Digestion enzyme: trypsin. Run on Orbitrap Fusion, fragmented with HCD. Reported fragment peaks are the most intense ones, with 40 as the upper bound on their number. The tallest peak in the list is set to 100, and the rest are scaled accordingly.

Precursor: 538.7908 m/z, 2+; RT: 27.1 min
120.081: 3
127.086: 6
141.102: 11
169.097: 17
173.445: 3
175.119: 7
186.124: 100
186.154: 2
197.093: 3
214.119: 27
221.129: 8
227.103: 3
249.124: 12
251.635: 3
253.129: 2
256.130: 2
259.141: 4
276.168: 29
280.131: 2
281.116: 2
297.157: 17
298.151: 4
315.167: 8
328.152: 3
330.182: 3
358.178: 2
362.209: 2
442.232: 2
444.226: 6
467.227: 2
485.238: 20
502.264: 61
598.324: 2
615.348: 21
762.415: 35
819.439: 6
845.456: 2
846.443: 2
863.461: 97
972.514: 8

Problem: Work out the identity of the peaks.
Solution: 186.124 a_2, 863.461 y_7, 502.264 y_4, 762.415 y_6, 276.168 y_2, 214.119 b_2, 615.348 y_5, 485.238 y_4-NH3, 297.157 b_3-H2O, 249.124 internal TF, 221.129 internal TF-CO, 315.167 b_3, 175.119 y_1, 444.226 b_4-H2O, 259.141 y_2-NH3, 227.103 internal PE, 197.093 b_2-NH3, 328.152 internal PET, 251.635 y_4++, 120.081 F immonium, 598.324 y_5-NH3, 845.456 y_7-H2O, 362.209 internal TFI, 846.443 y_7-NH3

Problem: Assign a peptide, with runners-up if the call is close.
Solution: NVTFIPETR - secure